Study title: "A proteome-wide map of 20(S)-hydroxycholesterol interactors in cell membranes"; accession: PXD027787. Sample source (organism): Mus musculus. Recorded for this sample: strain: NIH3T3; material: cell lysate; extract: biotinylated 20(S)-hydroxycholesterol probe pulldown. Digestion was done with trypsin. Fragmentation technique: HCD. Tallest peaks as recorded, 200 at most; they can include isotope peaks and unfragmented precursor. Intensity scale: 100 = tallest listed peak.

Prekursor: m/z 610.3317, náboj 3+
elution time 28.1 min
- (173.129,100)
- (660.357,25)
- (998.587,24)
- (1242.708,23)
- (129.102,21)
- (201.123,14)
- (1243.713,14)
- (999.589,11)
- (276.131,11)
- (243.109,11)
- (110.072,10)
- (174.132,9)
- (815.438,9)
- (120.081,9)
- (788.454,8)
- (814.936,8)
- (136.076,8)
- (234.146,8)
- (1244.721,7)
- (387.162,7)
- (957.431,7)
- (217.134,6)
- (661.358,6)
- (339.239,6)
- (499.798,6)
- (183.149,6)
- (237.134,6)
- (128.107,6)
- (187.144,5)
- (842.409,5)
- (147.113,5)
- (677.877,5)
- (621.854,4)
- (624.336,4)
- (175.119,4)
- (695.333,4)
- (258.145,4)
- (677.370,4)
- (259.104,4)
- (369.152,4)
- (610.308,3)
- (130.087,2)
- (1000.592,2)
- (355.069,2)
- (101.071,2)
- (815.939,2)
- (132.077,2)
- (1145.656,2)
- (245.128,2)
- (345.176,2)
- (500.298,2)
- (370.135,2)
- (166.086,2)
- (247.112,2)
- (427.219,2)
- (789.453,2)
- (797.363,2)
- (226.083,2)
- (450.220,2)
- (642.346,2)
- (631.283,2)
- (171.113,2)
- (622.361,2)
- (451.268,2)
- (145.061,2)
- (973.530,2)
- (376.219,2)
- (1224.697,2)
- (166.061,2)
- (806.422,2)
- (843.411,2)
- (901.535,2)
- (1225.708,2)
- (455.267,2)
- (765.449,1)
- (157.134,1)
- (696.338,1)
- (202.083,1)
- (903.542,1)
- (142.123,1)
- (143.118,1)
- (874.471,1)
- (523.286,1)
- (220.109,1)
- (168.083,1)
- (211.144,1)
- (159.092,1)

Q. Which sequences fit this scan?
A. {"SIGSNQPFPIKPLSESK": "99%"}

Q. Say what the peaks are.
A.
ion	m/z
imm(Q)	101.07
imm(F)	120.08
y1-H2O	129.10
y1-NH3	130.09
IG-CO internal	143.12
GS internal	145.06
y1	147.11
IG internal	171.11
a2	173.13
a2+i	174.13
PI-CO internal	183.15
b2	201.12
SN internal	202.08
PI internal	211.14
PF-CO internal	217.13
y2	234.15
NQ internal	243.11
PF internal	245.13
b3	258.15
GSN internal	259.10
PIK internal	339.24
b4	345.18
GSNQ internal	387.16
PLSE internal	427.22
y4	450.22
y8(2+)	451.27
PFPI internal	455.27
y9(2+)	499.80
y9(2+)+i	500.30
y11(2+)	621.85
y11(2+)+i	622.36
y6-H2O	642.35
y6	660.36
y6+i	661.36
y12-NH3(2+)	677.37
y12-NH3(2+)+i	677.88
y7	788.45
y7+i	789.45
y15-NH3(2+)	806.42
y15(2+)	814.94
y15(2+)+i	815.44
y15(2+)+2i	815.94
y8	901.54
y9	998.59
y9+i	999.59
y9+2i	1000.59
y10	1145.66
y11-H2O	1224.70
y11-H2O+i	1225.71
y11	1242.71
y11+i	1243.71
y11+2i	1244.72

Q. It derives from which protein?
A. Palmitoyltransferase ZDHHC20 (Zdhhc20, Q5Y5T1), residues 330 to 346.

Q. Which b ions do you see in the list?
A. b2, b3 and b4.

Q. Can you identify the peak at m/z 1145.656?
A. m/z 1145.656 corresponds to y10, i.e. the last 10 residues (FPIKPLSESK), charge 1+.

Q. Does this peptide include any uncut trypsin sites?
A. Count: 0.